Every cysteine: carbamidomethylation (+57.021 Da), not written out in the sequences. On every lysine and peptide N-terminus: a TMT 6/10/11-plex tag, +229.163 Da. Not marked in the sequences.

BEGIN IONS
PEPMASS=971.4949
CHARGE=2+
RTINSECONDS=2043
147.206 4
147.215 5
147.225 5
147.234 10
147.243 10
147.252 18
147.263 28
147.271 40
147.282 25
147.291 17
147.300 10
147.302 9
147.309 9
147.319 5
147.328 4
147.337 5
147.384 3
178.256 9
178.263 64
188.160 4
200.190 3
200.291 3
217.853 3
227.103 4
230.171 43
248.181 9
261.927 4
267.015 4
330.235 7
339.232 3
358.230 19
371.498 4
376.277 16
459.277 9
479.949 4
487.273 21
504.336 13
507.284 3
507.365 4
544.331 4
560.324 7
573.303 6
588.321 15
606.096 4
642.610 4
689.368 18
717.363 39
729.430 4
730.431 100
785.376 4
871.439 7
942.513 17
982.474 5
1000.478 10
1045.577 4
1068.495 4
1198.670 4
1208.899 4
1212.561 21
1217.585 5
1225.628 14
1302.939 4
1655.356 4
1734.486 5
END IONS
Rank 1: QETEPGEPDPEQK - firm, 99%
Calculated mass: 1940.9733 Da
Precursor error: +1.0 ppm
Intensity explained: 50%
Cleavages seen: 9 of 12
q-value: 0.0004
Protein match: Myosin phosphatase Rho-interacting protein (Mprip, A0A9J7GDH0)
Residues: 630-642
Species: Cricetulus griseus
Measured neutral mass: 1940.975 Da
Assigned peaks: 227.10 int EP, 230.17 tag ion, 330.24 a1, 358.23 b1, 376.28 y1, 459.28 a2, 487.27 b2, 504.34 y2, 560.32 a3, 588.32 b3, 689.37 a4, 717.36 b4, 730.43 y4, 871.44 b6, 942.51 y6, 982.47 b7-H2O, 1000.48 b7, 1212.56 b9, 1225.63 y9

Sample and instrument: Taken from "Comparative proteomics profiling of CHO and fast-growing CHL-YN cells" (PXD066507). Biological source: Cricetulus griseus. RIPA lysis, DTT/iodoacetamide, SP3 cleanup, on-bead trypsin digestion, TMT10plex labelling, pooling, basic reversed-phase fractionation into 24 fractions; nanoLC C18 90 min gradient, Orbitrap Fusion Lumos, data-dependent top-15 HCD MS2. Proteins were subjected to digestion with trypsin. Fragment spectra were generated by HCD and measured on Orbitrap Fusion Lumos.